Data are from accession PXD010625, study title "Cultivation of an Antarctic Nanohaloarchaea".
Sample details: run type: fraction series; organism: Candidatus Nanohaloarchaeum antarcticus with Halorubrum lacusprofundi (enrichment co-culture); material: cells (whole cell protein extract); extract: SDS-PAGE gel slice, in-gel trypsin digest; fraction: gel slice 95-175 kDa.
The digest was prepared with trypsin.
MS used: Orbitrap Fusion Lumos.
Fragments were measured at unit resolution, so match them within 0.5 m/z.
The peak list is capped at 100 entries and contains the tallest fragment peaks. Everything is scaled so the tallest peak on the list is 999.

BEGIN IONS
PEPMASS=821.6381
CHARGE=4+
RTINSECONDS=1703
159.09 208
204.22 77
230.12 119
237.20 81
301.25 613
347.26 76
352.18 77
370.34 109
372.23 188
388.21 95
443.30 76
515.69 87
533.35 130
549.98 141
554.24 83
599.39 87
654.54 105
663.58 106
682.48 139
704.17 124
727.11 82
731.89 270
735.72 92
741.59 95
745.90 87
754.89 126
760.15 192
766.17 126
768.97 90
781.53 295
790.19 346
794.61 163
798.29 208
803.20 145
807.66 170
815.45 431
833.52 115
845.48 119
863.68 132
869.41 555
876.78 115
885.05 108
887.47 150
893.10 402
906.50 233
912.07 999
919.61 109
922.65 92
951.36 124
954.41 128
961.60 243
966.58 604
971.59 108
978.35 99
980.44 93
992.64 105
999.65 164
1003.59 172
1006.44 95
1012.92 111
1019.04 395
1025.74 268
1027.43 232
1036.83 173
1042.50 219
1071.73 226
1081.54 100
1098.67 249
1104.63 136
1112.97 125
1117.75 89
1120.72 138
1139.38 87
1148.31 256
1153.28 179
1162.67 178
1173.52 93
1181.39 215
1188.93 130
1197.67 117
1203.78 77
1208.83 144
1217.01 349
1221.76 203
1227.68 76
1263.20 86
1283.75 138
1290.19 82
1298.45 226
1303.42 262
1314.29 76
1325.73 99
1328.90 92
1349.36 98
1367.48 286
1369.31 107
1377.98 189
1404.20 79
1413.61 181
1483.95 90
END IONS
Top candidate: SAAGTYGAYFSRPGNGIC[Trioxidation]HQVHKENFAAPGK (80%) / none of these (20%)
Precursor neutral mass: 3282.523 Da
Fragment ions: 159.09 (b2), 204.22 (y2), 230.12 (b3), 301.25 (y3), 372.23 (y4), 388.21 (b5), 443.30 (y5), 533.35 (b6-H2O), 549.98 (y10++), 663.58 (y12++), 807.66 (y14++), 833.52 (y8), 869.41 (y23+++), 961.60 (y9), 966.58 (y26+++), 978.35 (y18++), 1019.04 (y28+++), 1098.67 (y10), 1104.63 (y20++), 1148.31 (y21++), 1197.67 (y11), 1217.01 (b23-H2O++), 1221.76 (y22++), 1303.42 (y23++), 1325.73 (y12), 1367.48 (y25++)